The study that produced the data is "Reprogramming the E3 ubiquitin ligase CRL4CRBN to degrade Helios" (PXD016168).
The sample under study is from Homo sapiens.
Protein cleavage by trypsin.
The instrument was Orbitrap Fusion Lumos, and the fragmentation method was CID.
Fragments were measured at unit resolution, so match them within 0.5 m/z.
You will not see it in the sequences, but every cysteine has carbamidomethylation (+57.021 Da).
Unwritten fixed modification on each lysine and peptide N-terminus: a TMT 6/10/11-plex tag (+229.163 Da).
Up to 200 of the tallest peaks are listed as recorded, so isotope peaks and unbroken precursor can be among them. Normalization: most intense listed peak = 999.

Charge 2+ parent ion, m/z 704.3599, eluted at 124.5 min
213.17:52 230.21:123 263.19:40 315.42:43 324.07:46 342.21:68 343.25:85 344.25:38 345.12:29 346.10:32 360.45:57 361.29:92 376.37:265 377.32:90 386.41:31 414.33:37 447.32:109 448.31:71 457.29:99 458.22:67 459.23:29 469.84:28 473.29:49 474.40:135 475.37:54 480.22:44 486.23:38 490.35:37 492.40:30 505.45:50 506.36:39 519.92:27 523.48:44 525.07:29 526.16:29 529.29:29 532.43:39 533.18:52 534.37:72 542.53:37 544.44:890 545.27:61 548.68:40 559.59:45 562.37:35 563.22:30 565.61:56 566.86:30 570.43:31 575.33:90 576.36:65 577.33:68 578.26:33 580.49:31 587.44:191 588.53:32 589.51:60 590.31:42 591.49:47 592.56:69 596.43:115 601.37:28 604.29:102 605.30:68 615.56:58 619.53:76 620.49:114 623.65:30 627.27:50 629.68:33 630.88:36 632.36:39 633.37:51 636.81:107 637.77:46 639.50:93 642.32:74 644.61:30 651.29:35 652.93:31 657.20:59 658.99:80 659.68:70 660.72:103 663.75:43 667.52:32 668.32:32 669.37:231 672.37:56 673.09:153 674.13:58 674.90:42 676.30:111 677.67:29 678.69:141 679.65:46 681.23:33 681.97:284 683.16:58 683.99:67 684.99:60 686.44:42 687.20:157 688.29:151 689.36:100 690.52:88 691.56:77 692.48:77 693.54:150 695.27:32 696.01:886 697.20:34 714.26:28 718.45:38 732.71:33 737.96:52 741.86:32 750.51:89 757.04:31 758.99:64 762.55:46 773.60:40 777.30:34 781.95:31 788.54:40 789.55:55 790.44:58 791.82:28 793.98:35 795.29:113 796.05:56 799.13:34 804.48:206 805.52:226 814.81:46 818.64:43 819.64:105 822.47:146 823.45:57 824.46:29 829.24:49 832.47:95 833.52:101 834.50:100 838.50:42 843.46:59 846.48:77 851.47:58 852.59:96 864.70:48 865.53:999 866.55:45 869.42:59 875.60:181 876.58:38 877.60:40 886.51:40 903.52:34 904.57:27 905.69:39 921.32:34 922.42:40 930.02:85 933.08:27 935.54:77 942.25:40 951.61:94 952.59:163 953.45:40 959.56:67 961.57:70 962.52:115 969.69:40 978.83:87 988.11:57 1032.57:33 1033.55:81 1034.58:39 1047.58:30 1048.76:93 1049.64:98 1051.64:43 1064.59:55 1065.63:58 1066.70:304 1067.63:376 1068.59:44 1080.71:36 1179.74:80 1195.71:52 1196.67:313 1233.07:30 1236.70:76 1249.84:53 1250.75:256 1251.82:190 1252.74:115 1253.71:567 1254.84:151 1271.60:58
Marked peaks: 213.17 [y2 +GH]; 342.21 [y3 +E]; 604.29 [y5 +FD]; 343.25 [b1 +L]; 620.49 [b3 +NY]; 804.48 [b5 +AI]; 1066.70 [b7 +FD]; 1195.71 [b8 +E]; 1049.64 [b7-17]; 457.29 [b2 or y4]; 951.61 [b6 or y8]
Top hit: LNYAIFDEGH
Confidence in the match: leaning
Observed mass: 1406.705 Da